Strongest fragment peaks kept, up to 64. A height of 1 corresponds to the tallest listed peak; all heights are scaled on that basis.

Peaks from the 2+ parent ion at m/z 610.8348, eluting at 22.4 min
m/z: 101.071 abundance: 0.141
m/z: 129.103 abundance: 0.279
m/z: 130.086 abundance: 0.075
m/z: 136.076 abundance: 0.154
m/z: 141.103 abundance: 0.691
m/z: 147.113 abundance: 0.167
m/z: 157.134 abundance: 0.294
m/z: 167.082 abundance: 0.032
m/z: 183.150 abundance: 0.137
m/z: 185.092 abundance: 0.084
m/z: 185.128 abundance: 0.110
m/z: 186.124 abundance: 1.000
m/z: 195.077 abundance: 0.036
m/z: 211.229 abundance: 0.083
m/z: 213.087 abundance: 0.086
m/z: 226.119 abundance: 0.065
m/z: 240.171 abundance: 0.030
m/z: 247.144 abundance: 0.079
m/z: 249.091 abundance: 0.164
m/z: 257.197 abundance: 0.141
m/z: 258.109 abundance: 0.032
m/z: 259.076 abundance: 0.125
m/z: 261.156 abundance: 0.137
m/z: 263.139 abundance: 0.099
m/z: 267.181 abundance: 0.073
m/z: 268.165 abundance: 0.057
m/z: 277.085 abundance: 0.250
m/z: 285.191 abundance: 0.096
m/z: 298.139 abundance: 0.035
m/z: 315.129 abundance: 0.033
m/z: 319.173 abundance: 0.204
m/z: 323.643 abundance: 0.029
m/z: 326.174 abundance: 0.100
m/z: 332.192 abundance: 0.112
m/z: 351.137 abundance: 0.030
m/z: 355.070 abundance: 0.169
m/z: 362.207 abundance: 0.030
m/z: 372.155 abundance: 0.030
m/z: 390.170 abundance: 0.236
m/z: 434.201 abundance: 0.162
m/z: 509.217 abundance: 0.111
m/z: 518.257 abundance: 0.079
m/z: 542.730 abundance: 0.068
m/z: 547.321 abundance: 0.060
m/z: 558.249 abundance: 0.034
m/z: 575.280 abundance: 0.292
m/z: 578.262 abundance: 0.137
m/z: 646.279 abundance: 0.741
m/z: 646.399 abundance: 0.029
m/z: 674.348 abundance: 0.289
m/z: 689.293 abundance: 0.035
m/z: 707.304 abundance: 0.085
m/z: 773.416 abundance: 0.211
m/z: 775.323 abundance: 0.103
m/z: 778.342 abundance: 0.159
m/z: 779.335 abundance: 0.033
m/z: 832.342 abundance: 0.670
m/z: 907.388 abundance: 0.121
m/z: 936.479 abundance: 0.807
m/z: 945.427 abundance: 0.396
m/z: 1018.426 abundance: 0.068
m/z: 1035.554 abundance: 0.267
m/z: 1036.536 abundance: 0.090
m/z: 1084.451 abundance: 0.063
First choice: K(cam)VYVVGGEANK, 0.60; or (cam)-KVYVVGGEANK, 0.30
Localization is not certain.
Protein's organism: Clostridioides difficile | Neutral mass: 1219.655 Da
Labelled peaks (best match):
  147.11 y1
  261.16 y2
  332.19 y3
  518.26 y5
  575.28 y6
  674.35 y7
  773.42 y8
  936.48 y9
  1035.55 y10
  285.19 b2
  547.32 b4
  646.40 b5
  129.10 y1-H2O
  130.09 y1-NH3
  558.25 y6-NH3
  267.18 b2-H2O
  268.17 b2-NH3
  257.20 a2
  258.11 int(GEA)
  315.13 int(EAN)
  362.21 int(VYV)
  372.16 int(GEAN)
  136.08 imm Y

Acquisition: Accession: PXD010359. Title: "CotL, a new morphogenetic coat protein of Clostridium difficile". Origin (species): Clostridioides difficile 630. The sample: strain: 630; material: spores; extract: total spore proteins, urea 8 M. Proteolysis: trypsin. Mass spectrometer Q Exactive HF, fragmentation HCD.